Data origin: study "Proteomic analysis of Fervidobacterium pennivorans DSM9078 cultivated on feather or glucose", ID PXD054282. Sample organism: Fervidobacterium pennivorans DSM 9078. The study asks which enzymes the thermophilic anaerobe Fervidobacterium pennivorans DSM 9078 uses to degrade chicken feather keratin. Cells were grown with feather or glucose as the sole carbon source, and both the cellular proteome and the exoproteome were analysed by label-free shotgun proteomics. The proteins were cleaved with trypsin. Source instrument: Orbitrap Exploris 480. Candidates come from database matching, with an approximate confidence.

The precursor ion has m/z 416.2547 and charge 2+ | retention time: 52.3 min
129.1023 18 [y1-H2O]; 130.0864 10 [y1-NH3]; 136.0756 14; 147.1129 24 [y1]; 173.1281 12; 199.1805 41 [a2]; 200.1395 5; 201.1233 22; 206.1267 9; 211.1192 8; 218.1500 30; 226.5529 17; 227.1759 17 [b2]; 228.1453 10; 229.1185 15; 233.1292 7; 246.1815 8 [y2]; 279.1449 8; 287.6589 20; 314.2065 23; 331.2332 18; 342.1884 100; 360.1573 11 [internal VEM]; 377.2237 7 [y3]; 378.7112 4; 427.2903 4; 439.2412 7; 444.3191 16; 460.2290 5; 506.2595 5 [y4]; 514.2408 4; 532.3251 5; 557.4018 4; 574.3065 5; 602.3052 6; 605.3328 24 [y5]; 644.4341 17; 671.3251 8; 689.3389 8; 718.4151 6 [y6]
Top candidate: LIVEMVK (99%)
Modifications: none
Precursor mass error: +1.5 ppm
Explained intensity: 29%
Cleavages seen: 6 of 6
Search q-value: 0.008
Source protein: Amidophosphoribosyltransferase (purF, H9UES0)
Protein's organism: Fervidobacterium pennivorans
Measured neutral mass: 830.495 Da